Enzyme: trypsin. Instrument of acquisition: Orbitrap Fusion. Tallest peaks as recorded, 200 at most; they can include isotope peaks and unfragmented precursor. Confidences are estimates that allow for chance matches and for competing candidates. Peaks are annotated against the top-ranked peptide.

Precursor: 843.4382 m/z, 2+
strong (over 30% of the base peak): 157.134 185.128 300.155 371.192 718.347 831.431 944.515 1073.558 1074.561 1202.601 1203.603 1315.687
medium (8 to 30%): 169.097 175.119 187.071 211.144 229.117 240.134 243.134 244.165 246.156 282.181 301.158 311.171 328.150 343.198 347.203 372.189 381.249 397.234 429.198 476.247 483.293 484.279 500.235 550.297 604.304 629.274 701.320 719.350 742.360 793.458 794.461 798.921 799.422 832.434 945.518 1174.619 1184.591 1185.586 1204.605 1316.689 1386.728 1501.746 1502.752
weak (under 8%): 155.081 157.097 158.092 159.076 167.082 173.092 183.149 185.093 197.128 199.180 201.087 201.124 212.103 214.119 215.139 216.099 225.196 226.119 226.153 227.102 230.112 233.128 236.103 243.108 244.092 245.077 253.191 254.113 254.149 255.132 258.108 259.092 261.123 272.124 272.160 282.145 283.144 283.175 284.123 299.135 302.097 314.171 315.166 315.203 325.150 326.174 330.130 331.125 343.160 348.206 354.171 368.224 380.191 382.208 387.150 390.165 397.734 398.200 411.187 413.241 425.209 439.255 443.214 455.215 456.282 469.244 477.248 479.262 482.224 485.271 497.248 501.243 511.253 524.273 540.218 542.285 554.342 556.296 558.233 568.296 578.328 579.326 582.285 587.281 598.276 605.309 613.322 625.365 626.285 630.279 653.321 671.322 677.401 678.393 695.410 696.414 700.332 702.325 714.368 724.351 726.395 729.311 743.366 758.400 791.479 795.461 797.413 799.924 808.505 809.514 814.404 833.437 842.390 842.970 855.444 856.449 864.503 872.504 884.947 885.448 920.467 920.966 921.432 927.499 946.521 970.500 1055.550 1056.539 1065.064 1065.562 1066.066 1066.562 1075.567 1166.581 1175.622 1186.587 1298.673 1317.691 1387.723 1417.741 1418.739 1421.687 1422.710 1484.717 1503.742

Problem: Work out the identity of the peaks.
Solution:
1202.60: y10
300.16: b3
831.43: y7
718.35: y6
371.19: b4
1073.56: y9
944.52: y8
1203.60: y10 iso1
157.13: a2
1315.69: y11
185.13: b2
1074.56: y9 iso1
832.43: y7 iso1
175.12: y1
1316.69: y11 iso1
945.52: y8 iso1
719.35: y6 iso1
347.20: y3
1501.75: y13
742.36: b7
798.92: y14-H2O++
476.25: y4
1502.75: y13 iso1
604.30: y5
343.20: a4
799.42: y14-H2O++ iso1
484.28: b5
1185.59: y10-H2O iso1
1184.59: y10-H2O
187.07: int DA
301.16: b3 iso1
243.13: int LE
701.32: y6-NH3
429.20: int DALE
1386.73: y12
246.16: y2
1204.61: y10 iso2
229.12: int ID
613.32: b6
456.28: a5
314.17: int ALE
258.11: int QE
1387.72: y12 iso1
1056.54: y9-NH3
159.08: int DA-CO
259.09: int EE
1055.55: y9-H2O
855.44: b8
743.37: b7 iso1
814.40: y7-NH3
443.21: int ALEE
799.92: y14-H2O++ iso2
155.08: int TA-H2O
413.24: int IDAL
173.09: int TA
702.33: y6-NH3 iso1
282.15: b3-H2O
724.35: b7-H2O
215.14: int LE-CO
1186.59: y10-H2O iso2
587.28: y5-NH3
1317.69: y11 iso2
272.16: a3
856.45: b8 iso1
833.44: y7 iso2
477.25: y4 iso1
1075.57: y9 iso2
243.11: int NQ
1484.72: y13-NH3
201.12: int ID-CO
605.31: y5 iso1
348.21: y3 iso1
714.37: a7
1422.71: b13-H2O
158.09: y1-NH3
230.11: int QE-CO
946.52: y8 iso2
700.33: y6-H2O

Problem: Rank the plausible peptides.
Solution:
  AIDALEELINQETAR (99%)